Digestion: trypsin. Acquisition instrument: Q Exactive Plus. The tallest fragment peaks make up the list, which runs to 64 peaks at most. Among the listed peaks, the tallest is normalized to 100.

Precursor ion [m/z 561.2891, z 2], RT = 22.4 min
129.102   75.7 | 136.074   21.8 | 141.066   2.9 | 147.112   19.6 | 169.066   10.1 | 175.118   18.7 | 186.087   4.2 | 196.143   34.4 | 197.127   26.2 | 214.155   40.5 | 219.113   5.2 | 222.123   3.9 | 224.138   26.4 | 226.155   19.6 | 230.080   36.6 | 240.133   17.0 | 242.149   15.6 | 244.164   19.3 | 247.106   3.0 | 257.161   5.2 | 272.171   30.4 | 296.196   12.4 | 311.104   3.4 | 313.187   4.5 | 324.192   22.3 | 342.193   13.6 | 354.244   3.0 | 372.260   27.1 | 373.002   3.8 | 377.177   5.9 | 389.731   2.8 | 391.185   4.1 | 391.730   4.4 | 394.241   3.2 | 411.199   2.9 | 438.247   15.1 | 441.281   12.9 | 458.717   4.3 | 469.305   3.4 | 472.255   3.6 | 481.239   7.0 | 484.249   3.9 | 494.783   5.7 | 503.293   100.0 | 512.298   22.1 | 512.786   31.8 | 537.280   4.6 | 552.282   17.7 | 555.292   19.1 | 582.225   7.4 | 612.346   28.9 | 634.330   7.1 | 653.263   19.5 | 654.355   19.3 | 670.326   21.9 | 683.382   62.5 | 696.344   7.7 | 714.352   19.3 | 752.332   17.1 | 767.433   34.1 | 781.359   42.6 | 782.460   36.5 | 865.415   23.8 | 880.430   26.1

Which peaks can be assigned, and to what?
- y1-H2O, 129.102
- y8-H3PO4, 767.433
- y8, 865.415
- precursor-H3PO4 2+, 512.298
- y2-H2O, 226.155
- y1, 147.112
- y6, 653.263
- y7-H3PO4, 654.355
- y2, 244.164
- precursor-H2O 2+, 552.282
- y7, 752.332
- b2-NH3, 240.133
- y5, 582.225
- b2, 257.161
- y3-H3PO4, 313.187
- y5-H3PO4, 484.249

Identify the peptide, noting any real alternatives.
KQLVAGNS[+79.9663]PK - very strong

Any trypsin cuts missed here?
Cleavage was missed after K1, for a total of 1.

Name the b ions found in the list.
b2.

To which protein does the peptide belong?
Ribosomal RNA processing protein 36 homolog (RRP36, Q96EU6), residues 66 to 75.